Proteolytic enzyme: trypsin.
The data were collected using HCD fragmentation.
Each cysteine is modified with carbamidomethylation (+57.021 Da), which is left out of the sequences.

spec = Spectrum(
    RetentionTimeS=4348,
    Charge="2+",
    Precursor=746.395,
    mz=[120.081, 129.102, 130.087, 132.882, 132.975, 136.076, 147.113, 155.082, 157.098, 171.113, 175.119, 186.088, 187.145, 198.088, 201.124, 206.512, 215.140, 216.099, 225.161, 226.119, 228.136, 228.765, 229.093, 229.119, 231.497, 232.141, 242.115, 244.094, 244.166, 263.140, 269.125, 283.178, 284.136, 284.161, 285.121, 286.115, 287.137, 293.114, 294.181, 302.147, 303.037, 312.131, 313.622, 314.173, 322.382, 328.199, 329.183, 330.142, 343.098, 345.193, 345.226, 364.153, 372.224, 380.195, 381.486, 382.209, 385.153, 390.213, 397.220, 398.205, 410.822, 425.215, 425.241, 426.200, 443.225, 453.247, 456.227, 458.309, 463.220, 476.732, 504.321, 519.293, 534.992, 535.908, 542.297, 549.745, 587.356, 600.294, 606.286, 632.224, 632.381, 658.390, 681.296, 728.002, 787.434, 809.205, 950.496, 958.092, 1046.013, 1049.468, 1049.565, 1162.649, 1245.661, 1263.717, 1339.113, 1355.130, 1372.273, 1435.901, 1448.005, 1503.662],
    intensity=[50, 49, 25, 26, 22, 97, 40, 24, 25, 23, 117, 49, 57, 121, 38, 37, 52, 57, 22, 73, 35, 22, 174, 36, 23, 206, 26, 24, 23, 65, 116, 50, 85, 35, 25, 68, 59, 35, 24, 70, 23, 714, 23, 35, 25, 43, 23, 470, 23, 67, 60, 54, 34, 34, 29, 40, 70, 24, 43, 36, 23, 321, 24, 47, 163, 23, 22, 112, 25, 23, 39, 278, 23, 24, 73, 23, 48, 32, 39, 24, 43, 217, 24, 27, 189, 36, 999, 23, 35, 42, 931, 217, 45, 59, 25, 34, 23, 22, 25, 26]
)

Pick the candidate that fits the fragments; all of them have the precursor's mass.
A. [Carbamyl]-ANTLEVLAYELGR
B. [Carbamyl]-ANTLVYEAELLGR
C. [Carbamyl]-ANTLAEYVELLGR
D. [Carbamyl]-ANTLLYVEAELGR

The answer is B. Matched b and y ions stand at 9 for A, 14 for B, 12 for C and 9 for D.

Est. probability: 99%
Annotation: 175.119 y_1, 232.141 y_2, 345.226 y_3, 458.309 y_4, 587.356 y_5, 658.390 y_6, 787.434 y_7, 950.496 y_8, 1049.565 y_9, 1162.649 y_10, 229.093 b_2, 330.142 b_3, 443.225 b_4, 542.297 b_5, 328.199 y_3-NH3, 312.131 b_3-H2O, 425.215 b_4-H2O, 426.200 b_4-NH3, 302.147 a_3, 171.113 int LG, 187.145 int TL-CO, 198.088 int NT-H2O, 215.140 int TL, 216.099 int NT, 263.140 int VY, 293.114 int YE, 314.173 int AEL, 329.183 int NTL, 364.153 int YEA, 463.220 int VYEA, 136.076 Y immonium